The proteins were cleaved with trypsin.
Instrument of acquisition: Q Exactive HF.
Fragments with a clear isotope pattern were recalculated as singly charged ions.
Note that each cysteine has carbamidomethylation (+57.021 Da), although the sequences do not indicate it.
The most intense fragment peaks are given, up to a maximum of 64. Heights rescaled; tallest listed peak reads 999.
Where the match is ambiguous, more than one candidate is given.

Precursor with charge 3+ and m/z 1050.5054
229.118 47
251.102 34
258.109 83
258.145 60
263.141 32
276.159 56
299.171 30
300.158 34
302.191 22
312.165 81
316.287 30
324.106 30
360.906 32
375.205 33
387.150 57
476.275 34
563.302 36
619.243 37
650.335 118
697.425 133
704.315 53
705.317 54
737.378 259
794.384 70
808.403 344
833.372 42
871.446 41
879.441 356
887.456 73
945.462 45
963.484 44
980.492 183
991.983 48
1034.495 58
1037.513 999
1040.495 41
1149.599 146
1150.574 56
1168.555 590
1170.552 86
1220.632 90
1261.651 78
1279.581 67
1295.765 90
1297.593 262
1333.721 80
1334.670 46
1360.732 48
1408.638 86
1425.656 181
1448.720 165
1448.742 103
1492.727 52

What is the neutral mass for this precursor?
Applying (m/z − 1.00728) × 3 yields 3148.494 Da.

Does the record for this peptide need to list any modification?
No, none to report.

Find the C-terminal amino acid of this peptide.
K, lysine.

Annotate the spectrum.
| m/z | ion |
|---|---|
| 229.118 | b2 |
| 258.109 | int. EQ |
| 258.145 | y2-H2O |
| 263.141 | int. YV |
| 276.159 | y2 |
| 299.171 | b5-NH3++ |
| 300.158 | int. ALD |
| 387.150 | int. EQE |
| 476.275 | y4 |
| 563.302 | y5 |
| 650.335 | y6 |
| 737.378 | y7 |
| 808.403 | y8 |
| 879.441 | y9 |
| 887.456 | b7 |
| 980.492 | y10 |
| 1037.513 | y11 |
| 1149.599 | b9 |
| 1168.555 | y12 |
| 1220.632 | b10 |
| 1279.581 | y13-H2O |
| 1297.593 | y13 |
| 1333.721 | b11 |
| 1408.638 | y14-NH3 |
| 1425.656 | y14 |
| 1448.742 | b12 |

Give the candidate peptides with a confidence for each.
DIKEKLCYVALDFEQEMGTAASSSSLEK, probability 98%

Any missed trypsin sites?
2, after K3 and K5.

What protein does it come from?
Actin, cytoplasmic 1 (actba, Q7ZVI7), residues 211 to 238; number of other genes with the same peptide: 1.

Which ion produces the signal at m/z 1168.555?
m/z 1168.555 is y12: the last 12 residues (MGTAASSSSLEK), charge 1+.